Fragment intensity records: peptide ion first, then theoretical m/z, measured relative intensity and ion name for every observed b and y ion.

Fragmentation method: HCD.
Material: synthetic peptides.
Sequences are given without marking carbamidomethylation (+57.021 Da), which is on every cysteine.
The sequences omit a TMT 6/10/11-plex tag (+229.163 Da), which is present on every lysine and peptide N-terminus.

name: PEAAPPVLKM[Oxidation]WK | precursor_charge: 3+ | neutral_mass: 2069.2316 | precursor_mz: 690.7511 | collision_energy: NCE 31
mz | Abund % | Annotation
---: | ---: | ---:
376.28 | 27 | y_1
456.27 | 38 | b_2
527.30 | 41 | b_3
533.83 | 7 | y_4++
562.36 | 22 | y_2
590.37 | 22 | y_5++
598.34 | 100 | b_4
681.43 | 49 | b_9++
688.43 | 4 | y_7++
695.39 | 7 | b_5
709.39 | 11 | y_3
736.96 | 79 | y_8++
754.95 | 9 | b_10++
772.48 | 18 | y_9++
807.99 | 15 | y_10++
847.99 | 10 | b_11++
872.52 | 6 | y_11++
891.51 | 12 | b_7
1004.60 | 8 | b_8
1066.65 | 5 | y_4
1179.73 | 8 | y_5
1472.91 | 11 | y_8
$$$$

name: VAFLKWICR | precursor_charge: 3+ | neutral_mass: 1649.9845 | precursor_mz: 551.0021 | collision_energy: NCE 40
mz | Abund % | Annotation
---: | ---: | ---:
175.12 | 57 | y_1
329.24 | 27 | b_1
335.15 | 10 | y_2
400.28 | 19 | b_2
448.23 | 7 | y_3
496.29 | 4 | y_5++
509.35 | 100 | b_5++
547.34 | 20 | b_3
552.83 | 7 | y_6++
602.39 | 52 | b_6++
626.37 | 12 | y_7++
634.31 | 9 | y_4
658.93 | 26 | b_7++
660.43 | 7 | b_4
661.88 | 40 | y_8++
738.94 | 18 | b_8++
991.57 | 2 | y_5
1104.65 | 2 | y_6
1322.76 | 2 | y_8
$$$$

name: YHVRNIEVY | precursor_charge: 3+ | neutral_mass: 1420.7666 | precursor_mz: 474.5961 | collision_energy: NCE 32
mz | Abund % | Annotation
---: | ---: | ---:
182.08 | 16 | y_1
281.15 | 2 | y_2
393.23 | 3 | b_1
450.26 | 10 | b_5++
506.80 | 12 | b_6++
530.29 | 2 | b_2
571.32 | 100 | b_7++
620.85 | 8 | b_8++
629.36 | 1 | b_3
1141.63 | 3 | b_7
$$$$

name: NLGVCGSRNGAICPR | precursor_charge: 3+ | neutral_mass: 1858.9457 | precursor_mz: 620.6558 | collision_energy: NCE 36
mz | Abund % | Annotation
---: | ---: | ---:
175.12 | 49 | y_1
272.17 | 22 | y_2
344.21 | 27 | b_1
432.20 | 14 | y_3
457.30 | 17 | b_2
514.32 | 46 | b_3
537.29 | 20 | b_8++
545.29 | 21 | y_4
613.39 | 66 | b_4
616.32 | 13 | y_5
622.82 | 20 | b_10++
658.34 | 100 | b_11++
673.35 | 36 | y_6
702.34 | 36 | y_13++
714.88 | 60 | b_12++
758.88 | 26 | y_14++
773.42 | 24 | b_5
787.39 | 54 | y_7
794.90 | 67 | b_13++
830.44 | 24 | b_6
843.42 | 18 | b_14++
$$$$

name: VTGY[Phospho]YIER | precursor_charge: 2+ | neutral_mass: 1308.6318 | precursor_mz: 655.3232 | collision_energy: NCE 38
mz | Abund % | Annotation
---: | ---: | ---:
175.12 | 100 | y_1
304.16 | 32 | y_2
329.24 | 47 | b_1
417.25 | 4 | y_3
430.29 | 14 | b_2
487.31 | 18 | b_3
580.31 | 8 | y_4
730.34 | 42 | b_4
823.34 | 3 | y_5
880.36 | 13 | y_6
893.40 | 51 | b_5
981.41 | 40 | y_7
1006.48 | 20 | b_6
1135.53 | 25 | b_7
$$$$

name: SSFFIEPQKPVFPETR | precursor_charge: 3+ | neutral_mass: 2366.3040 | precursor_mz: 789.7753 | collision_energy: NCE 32
mz | Abund % | Annotation
---: | ---: | ---:
175.12 | 19 | y_1
276.17 | 93 | y_2
317.20 | 11 | b_1
404.23 | 9 | b_2
502.26 | 15 | y_4
551.30 | 15 | b_3
601.86 | 9 | y_8++
649.33 | 8 | y_5
665.89 | 1 | y_9++
698.37 | 29 | b_4
714.41 | 100 | y_10++
761.94 | 59 | b_9++
778.94 | 9 | y_11++
810.46 | 3 | b_10++
811.46 | 18 | b_5
835.48 | 5 | y_12++
845.45 | 39 | y_7
860.00 | 14 | b_11++
909.01 | 4 | y_13++
933.53 | 16 | b_12++
940.50 | 37 | b_6
982.55 | 3 | y_14++
1026.06 | 4 | y_15++
1046.58 | 26 | b_14++
1097.10 | 6 | b_15++
1165.61 | 2 | b_8
1202.71 | 2 | y_8
1427.82 | 7 | y_10
1556.86 | 2 | y_11
$$$$

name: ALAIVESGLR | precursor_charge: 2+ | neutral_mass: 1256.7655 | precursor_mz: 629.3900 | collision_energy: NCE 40
mz | Abund % | Annotation
---: | ---: | ---:
175.12 | 88 | y_1
288.20 | 5 | y_2
301.21 | 89 | b_1
345.22 | 10 | y_3
414.29 | 58 | b_2
432.26 | 83 | y_4
485.33 | 100 | b_3
561.30 | 8 | y_5
598.41 | 97 | b_4
660.37 | 14 | y_6
697.48 | 41 | b_5
773.45 | 14 | y_7
826.52 | 21 | b_6
844.49 | 23 | y_8
913.56 | 8 | b_7
957.57 | 18 | y_9
970.58 | 9 | b_8
$$$$

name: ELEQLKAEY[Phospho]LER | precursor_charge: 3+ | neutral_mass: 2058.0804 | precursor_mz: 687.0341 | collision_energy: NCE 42
mz | Abund % | Annotation
---: | ---: | ---:
175.12 | 100 | y_1
304.16 | 10 | y_2
359.21 | 62 | b_1
417.25 | 7 | y_3
472.30 | 28 | b_2
600.37 | 39 | b_6++
601.34 | 39 | b_3
609.31 | 5 | y_7++
635.89 | 20 | b_7++
660.28 | 14 | y_4
665.85 | 2 | y_8++
700.41 | 51 | b_8++
729.40 | 37 | b_4
729.88 | 2 | y_9++
789.32 | 6 | y_5
794.40 | 2 | y_10++
821.93 | 13 | b_9++
842.48 | 16 | b_5
850.94 | 4 | y_11++
860.35 | 21 | y_6
942.99 | 13 | b_11++
$$$$

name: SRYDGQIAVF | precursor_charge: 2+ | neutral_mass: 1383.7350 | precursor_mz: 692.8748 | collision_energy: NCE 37
mz | Abund % | Annotation
---: | ---: | ---:
166.09 | 16 | y_1
265.15 | 8 | y_2
404.71 | 10 | b_5++
468.74 | 87 | b_6++
473.30 | 2 | b_2
525.28 | 66 | b_7++
560.80 | 100 | b_8++
610.34 | 15 | b_9++
751.39 | 18 | b_4
808.42 | 10 | b_5
936.47 | 51 | b_6
1049.56 | 14 | b_7
1120.59 | 23 | b_8
1219.66 | 2 | b_9
$$$$

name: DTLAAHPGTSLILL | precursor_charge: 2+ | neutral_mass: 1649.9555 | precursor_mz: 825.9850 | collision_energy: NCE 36
mz | Abund % | Annotation
---: | ---: | ---:
245.19 | 10 | y_2
345.20 | 8 | b_1
446.24 | 5 | b_2
496.77 | 19 | b_8++
547.30 | 26 | b_9++
559.33 | 9 | b_3
590.81 | 56 | b_10++
630.37 | 46 | b_4
647.35 | 44 | b_11++
701.40 | 100 | b_5
703.90 | 37 | b_12++
760.44 | 14 | b_13++
838.46 | 90 | b_6
$$$$